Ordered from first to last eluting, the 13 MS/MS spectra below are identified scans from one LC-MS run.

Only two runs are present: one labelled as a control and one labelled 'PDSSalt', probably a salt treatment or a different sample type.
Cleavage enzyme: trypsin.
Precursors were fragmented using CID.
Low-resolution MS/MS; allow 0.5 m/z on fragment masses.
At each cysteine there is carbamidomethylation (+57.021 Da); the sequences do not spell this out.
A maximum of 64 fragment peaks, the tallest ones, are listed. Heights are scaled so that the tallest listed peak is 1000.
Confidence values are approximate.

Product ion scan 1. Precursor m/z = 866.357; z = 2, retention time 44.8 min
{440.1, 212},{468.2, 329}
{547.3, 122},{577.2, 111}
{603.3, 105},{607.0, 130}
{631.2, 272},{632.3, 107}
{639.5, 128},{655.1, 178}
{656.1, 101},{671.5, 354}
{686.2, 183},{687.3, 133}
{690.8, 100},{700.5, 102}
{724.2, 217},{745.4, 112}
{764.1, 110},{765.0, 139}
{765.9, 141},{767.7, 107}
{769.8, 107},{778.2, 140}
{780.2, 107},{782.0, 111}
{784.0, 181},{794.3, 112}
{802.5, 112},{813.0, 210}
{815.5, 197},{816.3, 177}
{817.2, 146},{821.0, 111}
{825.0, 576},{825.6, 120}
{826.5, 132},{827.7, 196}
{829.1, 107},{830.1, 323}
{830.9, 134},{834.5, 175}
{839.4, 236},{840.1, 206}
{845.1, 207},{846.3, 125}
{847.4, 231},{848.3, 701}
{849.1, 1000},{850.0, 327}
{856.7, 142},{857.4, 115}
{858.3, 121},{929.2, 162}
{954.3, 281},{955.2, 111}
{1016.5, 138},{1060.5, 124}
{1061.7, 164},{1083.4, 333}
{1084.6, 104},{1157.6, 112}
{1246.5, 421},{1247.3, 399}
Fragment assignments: {"y(5)+": 577.2, "y(6)+": 724.2, "y(7)+": 839.4, "y(8)+": 954.3, "y(9)+": 1083.4, "y(10)+": 1246.5, "b(7)+": 778.2, "b(5)-H2O+": 468.2, "b(6)-H2O+": 631.2, "b(6)-H2O+ 13C": 632.3, "y(8)+ 13C": 955.2, "y(9)+ 13C": 1084.6, "y(10)+ 13C": 1247.3}
Suggested sequence: EGEGIYEDDFSSNNR
Certainty: 0.90

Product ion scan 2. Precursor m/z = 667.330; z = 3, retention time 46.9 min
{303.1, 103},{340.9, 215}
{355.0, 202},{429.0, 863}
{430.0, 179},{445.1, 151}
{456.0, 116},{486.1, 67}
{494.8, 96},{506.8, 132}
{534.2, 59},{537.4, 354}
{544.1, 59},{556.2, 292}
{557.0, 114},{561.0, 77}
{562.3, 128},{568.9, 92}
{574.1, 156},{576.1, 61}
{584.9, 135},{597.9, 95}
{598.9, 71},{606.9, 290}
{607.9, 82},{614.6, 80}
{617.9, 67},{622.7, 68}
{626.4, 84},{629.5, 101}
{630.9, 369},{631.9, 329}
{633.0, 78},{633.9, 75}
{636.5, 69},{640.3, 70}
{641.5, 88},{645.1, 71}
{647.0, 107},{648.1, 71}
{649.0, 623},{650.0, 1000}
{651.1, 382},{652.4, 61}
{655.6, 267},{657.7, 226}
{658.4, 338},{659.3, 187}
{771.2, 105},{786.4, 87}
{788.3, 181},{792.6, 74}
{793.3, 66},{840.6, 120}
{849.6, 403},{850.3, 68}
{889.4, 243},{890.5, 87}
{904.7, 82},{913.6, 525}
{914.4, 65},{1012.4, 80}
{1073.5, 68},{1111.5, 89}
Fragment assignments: {"y(2)+": 303.1, "y(4)+": 544.1, "y(6)+": 788.3, "y(7)+": 889.4, "y(8)++": 494.8, "b(7)+": 786.4, "b(9)+": 1012.4, "b(9)++": 506.8, "b(10)+": 1111.5, "b(10)++": 556.2, "b(11)++": 606.9, "b(15)++": 849.6, "b(16)++": 913.6, "b(11)-H2O++": 597.9, "b(15)-H2O++": 840.6, "y(7)+ 13C": 890.5}
Suggested sequence: AHVSIYDPEVTEDQIQR
Certainty: 0.99

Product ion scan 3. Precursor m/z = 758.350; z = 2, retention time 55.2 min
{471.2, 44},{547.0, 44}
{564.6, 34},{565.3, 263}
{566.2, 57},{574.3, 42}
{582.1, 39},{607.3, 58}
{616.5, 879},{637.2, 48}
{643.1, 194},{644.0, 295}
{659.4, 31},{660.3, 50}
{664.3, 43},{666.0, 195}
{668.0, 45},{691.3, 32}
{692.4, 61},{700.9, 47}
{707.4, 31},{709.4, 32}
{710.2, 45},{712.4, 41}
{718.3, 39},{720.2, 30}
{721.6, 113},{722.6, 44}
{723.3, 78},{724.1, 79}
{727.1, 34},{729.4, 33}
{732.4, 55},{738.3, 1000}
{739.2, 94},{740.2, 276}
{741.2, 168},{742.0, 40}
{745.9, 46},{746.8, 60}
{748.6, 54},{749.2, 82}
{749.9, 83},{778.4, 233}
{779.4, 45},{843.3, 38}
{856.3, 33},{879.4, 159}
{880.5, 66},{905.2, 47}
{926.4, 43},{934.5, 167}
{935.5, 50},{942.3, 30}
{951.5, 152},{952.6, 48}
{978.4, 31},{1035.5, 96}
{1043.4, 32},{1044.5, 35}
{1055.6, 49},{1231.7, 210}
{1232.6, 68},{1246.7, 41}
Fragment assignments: {"y(5)+": 574.3, "y(7)+": 778.4, "y(8)+": 879.4, "y(9)+": 978.4, "b(6)+": 637.2, "b(7)+": 738.3, "b(9)+": 942.3, "b(7)-H2O+": 720.2, "precursor-H2O++": 749.2, "b(7)+ 13C": 739.2, "y(7)+ 13C": 779.4, "y(8)+ 13C": 880.5}
Suggested sequence: GGYMEVTGFNADVR
Certainty: 0.98

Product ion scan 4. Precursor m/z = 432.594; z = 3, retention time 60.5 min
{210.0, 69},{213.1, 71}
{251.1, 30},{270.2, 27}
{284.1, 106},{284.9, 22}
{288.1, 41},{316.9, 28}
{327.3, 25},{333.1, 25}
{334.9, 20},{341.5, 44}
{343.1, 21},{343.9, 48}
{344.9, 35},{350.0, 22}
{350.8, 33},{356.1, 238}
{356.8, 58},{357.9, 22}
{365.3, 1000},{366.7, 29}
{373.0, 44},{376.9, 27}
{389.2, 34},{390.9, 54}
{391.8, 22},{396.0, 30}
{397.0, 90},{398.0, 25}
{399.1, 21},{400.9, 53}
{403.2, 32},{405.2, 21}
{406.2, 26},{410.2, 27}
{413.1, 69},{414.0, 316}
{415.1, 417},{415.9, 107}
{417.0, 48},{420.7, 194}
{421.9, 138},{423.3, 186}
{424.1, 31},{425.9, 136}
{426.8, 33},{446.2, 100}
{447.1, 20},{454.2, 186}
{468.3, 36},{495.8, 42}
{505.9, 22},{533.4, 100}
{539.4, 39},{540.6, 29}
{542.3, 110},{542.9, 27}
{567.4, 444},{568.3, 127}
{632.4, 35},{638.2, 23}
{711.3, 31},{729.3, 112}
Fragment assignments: {"y(2)+": 288.1, "y(3)+": 389.2, "y(4)+": 446.2, "y(6)+": 632.4, "y(7)+": 729.3, "y(7)++": 365.3, "y(11)++": 542.3, "b(2)+": 213.1, "b(3)+": 284.1, "b(6)+": 567.4, "b(9)++": 425.9, "y(7)-H2O++": 356.1, "y(11)-H2O++": 533.4, "b(5)+ or b(10)++": 454.2, "y(4)+ 13C": 447.1, "b(6)+ 13C": 568.3}
Suggested sequence: LVAGLIPDAGTIR
Certainty: 0.99

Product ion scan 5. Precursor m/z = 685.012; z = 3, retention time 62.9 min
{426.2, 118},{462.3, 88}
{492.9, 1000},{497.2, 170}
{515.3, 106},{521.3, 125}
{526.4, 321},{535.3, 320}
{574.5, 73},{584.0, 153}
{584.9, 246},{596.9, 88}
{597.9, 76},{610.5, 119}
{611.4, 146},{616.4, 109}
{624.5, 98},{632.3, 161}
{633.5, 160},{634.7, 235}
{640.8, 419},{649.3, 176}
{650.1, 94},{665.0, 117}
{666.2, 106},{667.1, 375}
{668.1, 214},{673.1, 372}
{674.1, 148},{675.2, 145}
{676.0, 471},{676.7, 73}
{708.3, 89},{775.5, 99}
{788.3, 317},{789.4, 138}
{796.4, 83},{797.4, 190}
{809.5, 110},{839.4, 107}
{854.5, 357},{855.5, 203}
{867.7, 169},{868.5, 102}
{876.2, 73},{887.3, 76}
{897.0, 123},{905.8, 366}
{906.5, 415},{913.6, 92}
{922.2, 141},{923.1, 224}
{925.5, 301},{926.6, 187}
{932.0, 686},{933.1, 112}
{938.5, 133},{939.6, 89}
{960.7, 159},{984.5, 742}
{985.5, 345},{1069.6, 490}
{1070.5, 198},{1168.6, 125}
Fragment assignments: {"y(6)+": 788.3, "y(7)+": 887.3, "y(8)+": 984.5, "y(8)++": 492.9, "y(15)++": 905.8, "b(7)+": 839.4, "b(9)+": 1069.6, "b(9)++": 535.3, "b(10)++": 584.0, "b(9)-H2O++": 526.4, "b(11)-H2O++": 624.5, "y(6)+ 13C": 789.4, "y(8)+ 13C": 985.5, "b(9)+ 13C": 1070.5}
Suggested sequence: LEAFHIQTEPVIDYYSK
Certainty: 0.90

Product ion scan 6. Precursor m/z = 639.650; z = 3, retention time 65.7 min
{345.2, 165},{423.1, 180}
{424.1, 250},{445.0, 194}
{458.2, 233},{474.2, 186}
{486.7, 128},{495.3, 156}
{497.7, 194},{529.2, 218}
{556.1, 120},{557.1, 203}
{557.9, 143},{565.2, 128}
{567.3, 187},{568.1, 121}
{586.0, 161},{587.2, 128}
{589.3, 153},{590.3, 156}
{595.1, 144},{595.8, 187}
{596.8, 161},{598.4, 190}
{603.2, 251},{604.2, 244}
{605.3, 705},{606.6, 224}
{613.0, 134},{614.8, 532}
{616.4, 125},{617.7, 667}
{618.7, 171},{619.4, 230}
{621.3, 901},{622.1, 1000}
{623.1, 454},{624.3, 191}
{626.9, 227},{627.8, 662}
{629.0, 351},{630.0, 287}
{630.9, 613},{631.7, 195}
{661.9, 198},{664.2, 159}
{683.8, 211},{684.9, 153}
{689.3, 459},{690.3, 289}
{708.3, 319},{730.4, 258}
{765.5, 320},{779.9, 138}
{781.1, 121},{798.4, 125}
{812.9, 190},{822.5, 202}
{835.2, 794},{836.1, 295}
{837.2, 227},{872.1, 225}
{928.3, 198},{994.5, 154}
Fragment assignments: {"y(4)+": 458.2, "y(5)+": 529.2, "y(6)+": 689.3, "y(9)++": 495.3, "y(11)++": 605.3, "y(12)++": 661.9, "b(7)+": 708.3, "b(9)+": 928.3, "b(11)++": 565.2, "b(12)++": 614.8, "b(14)++": 730.4, "b(16)++": 822.5, "b(17)++": 872.1, "b(8)+ or b(15)++": 765.5}
Suggested sequence: AAGMTYIGYSNVCAALVR
Certainty: 0.90

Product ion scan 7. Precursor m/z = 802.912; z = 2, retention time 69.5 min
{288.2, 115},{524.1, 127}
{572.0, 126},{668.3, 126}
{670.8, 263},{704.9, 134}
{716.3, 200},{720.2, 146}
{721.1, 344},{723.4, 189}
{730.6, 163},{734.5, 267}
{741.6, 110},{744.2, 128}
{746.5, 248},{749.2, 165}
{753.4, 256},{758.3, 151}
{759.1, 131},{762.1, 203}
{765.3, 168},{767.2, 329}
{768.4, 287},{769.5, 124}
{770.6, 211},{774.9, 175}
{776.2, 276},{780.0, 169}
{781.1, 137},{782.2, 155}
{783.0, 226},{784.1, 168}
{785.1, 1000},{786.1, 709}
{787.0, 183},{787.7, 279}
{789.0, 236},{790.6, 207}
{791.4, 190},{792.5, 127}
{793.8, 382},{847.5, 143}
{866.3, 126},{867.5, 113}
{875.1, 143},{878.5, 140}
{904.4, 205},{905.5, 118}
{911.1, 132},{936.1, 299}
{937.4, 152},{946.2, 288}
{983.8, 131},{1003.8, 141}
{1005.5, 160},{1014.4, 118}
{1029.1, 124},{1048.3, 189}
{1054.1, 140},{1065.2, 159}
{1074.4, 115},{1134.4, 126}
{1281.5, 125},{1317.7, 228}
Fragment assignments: {"y(2)+": 288.2, "y(6)+": 734.5, "y(7)+": 847.5, "y(8)+": 904.4, "y(9)+": 1005.5, "y(10)+": 1134.4, "y(11)+": 1281.5, "y(13)++": 746.5, "b(7)+": 758.3, "b(12)+": 1317.7, "y(6)-H2O+": 716.3, "precursor-H2O++": 793.8, "y(8)+ 13C": 905.5}
Suggested sequence: LPLFETGITDDDLR
Certainty: 0.90

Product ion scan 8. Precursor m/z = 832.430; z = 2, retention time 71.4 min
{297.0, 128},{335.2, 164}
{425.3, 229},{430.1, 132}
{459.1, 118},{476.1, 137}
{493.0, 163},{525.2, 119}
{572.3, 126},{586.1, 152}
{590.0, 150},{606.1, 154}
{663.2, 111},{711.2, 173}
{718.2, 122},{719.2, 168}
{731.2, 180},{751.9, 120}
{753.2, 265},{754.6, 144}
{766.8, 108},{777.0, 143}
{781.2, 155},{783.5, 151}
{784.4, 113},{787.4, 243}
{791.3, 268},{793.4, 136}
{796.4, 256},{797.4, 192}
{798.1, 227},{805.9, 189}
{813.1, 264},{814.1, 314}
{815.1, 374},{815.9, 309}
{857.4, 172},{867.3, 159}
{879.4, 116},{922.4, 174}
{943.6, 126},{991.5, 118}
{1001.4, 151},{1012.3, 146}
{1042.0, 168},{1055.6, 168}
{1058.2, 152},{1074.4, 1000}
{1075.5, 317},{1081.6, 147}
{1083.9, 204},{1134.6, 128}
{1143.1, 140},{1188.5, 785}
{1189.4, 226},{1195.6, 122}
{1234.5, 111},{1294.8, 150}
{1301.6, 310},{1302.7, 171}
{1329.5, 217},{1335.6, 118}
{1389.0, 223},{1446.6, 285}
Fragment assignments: {"y(6)+": 606.1, "y(7)+": 719.2, "y(10)+": 1074.4, "y(11)+": 1188.5, "y(12)+": 1301.6, "b(5)+": 476.1, "b(6)+": 590.0, "b(13)+": 1329.5, "b(6)-H2O+": 572.3, "y(3)+ or a(4)+": 335.2, "y(10)+ 13C": 1075.5, "y(11)+ 13C": 1189.4, "y(12)+ 13C": 1302.7}
Suggested sequence: AGFSINPEELASITSK
Certainty: 0.99

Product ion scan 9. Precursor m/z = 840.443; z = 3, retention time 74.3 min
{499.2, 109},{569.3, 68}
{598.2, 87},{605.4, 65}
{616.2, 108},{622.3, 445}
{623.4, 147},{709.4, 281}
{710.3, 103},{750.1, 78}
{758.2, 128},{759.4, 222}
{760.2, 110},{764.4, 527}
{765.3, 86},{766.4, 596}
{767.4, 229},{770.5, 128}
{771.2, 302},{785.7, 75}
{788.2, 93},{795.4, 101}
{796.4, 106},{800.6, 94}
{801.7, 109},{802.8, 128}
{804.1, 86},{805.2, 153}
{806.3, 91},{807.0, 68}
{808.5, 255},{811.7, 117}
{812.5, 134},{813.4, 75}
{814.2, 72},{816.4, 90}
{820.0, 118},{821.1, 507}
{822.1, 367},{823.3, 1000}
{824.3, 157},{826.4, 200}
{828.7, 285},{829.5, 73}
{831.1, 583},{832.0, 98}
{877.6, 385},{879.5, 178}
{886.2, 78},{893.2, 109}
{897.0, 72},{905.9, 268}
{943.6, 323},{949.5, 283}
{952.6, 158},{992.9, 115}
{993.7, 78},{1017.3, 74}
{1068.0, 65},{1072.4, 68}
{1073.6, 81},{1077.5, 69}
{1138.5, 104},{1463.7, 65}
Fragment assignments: {"y(6)+": 622.3, "y(7)+": 709.4, "y(8)+": 766.4, "y(9)+": 879.5, "y(18)++": 952.6, "y(20)++": 1068.0, "b(5)+": 616.2, "b(9)+": 1072.4, "b(13)++": 764.4, "b(14)++": 821.1, "b(15)++": 877.6, "b(16)++": 905.9, "b(17)++": 949.5, "y(6)-NH3+": 605.4, "y(17)-H2O++": 886.2, "y(18)-H2O++": 943.6, "b(4)-H2O+": 499.2, "b(7)-H2O+": 826.4, "b(16)-H2O++": 897.0, "a(7)+": 816.4, "y(6)+ 13C": 623.4, "y(7)+ 13C": 710.3, "y(8)+ 13C": 767.4}
Suggested sequence: EQQMVDLDLQQQALLGSPPPLAK
Certainty: 0.90

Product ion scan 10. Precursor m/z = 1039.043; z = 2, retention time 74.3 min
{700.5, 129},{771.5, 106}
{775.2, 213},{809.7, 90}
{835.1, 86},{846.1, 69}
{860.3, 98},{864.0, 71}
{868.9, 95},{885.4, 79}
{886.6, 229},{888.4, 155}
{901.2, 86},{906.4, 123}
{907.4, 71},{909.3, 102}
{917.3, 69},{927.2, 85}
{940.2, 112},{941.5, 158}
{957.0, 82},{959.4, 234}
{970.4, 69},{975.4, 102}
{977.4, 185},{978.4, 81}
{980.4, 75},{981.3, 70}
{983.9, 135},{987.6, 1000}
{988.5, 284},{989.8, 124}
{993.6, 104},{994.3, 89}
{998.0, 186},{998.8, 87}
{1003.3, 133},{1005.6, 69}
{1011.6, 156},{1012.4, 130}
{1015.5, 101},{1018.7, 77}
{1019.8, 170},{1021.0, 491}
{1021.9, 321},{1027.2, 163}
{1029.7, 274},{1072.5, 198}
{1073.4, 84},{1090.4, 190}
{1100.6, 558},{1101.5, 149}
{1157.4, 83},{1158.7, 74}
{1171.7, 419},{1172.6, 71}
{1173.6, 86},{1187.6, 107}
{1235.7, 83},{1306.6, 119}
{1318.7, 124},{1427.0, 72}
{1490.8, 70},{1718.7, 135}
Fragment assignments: {"y(7)+": 700.5, "y(8)+": 771.5, "y(9)+": 886.6, "y(10)+": 987.6, "y(11)+": 1100.6, "y(12)+": 1171.7, "y(13)+": 1318.7, "y(15)+": 1490.8, "b(9)+": 906.4, "b(10)+": 977.4, "b(11)+": 1090.4, "b(13)+": 1306.6, "b(18)+": 1718.7, "y(10)-NH3+": 970.4, "b(9)-H2O+": 888.4, "b(10)-H2O+": 959.4, "b(11)-H2O+": 1072.5, "b(12)-H2O+": 1173.6, "b(9)+ 13C": 907.4, "b(10)+ 13C": 978.4, "y(10)+ 13C": 988.5, "b(11)-H2O+ 13C": 1073.4, "y(11)+ 13C": 1101.5, "y(12)+ 13C": 1172.6}
Suggested sequence: ALSLSDGDFAITDANGAVVLK
Certainty: 0.99

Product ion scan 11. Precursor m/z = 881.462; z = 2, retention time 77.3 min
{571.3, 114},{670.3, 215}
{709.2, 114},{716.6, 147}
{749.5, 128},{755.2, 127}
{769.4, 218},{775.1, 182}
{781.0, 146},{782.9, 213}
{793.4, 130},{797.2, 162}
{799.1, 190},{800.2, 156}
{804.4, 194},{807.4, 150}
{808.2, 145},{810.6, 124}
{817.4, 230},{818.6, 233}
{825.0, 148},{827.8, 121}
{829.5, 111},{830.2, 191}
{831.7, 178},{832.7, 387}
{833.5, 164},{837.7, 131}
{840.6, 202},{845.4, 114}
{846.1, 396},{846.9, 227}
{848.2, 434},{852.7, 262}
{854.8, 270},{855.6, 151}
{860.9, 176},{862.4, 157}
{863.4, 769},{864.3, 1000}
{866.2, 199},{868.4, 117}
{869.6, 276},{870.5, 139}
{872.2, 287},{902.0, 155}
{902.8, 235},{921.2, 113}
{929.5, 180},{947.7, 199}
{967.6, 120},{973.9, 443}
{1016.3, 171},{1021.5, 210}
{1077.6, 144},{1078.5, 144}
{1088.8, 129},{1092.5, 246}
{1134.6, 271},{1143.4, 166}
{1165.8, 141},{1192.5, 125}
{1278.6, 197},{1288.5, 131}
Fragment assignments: {"y(6)+": 670.3, "y(9)+": 1077.6, "y(10)+": 1134.6, "y(12)+": 1278.6, "b(6)+": 571.3, "b(10)+": 929.5, "b(11)+": 1092.5, "b(13)+": 1288.5}
Suggested sequence: DAIALSGGPFYPVELGR
Certainty: 0.90

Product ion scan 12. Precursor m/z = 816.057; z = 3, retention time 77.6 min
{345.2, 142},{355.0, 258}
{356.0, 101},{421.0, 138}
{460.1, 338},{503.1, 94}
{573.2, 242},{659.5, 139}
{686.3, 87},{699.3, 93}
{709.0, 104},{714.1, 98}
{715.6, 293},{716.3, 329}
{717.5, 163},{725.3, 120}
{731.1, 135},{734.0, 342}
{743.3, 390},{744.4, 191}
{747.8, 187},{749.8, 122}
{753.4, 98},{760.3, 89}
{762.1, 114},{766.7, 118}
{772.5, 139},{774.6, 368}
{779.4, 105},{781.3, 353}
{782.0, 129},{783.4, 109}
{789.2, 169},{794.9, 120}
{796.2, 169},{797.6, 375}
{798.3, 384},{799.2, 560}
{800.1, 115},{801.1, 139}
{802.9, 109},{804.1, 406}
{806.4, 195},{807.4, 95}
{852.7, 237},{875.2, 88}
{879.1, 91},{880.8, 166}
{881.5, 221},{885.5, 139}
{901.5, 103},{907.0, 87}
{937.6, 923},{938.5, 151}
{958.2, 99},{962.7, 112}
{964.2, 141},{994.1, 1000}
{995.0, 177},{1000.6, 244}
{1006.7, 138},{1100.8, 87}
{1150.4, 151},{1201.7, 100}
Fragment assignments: {"y(3)+": 345.2, "y(4)+": 460.1, "y(5)+": 573.2, "y(6)+": 686.3, "y(7)+": 743.3, "y(9)+": 885.5, "b(13)++": 716.3, "b(14)++": 781.3, "b(17)++": 880.8, "b(18)++": 937.6, "b(19)++": 994.1, "b(7)+ or y(7)-H2O+": 725.3, "b(22)++ or y(22)++": 1150.4, "y(7)+ 13C": 744.4}
Suggested sequence: FGYNAATGQYEDLMAAGIIDPTK
Certainty: 0.90

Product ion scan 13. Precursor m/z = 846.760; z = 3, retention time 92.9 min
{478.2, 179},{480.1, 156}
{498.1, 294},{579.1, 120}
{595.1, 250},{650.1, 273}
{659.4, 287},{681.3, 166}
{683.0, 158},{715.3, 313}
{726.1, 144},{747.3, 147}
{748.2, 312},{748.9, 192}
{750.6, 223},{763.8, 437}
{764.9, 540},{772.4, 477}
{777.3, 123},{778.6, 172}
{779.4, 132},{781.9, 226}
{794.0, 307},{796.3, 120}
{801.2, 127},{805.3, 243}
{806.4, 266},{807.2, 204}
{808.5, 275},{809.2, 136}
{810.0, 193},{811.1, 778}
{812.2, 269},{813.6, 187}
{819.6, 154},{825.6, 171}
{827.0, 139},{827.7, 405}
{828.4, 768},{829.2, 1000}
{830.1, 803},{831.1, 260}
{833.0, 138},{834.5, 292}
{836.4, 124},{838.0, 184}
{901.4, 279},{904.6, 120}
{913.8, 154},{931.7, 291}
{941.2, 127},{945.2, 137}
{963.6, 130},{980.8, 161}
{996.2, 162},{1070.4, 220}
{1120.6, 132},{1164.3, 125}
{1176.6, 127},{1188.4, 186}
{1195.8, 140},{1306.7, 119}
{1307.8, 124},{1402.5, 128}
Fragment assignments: {"y(4)+": 480.1, "y(17)++": 963.6, "y(19)++": 1070.4, "y(21)++": 1176.6, "b(15)++": 810.0, "b(18)++": 980.8, "y(14)++ or b(8)+": 827.7}
Suggested sequence: EGVITIVDGNTLYNELEVVEGM[+15.9949]K
Certainty: 0.90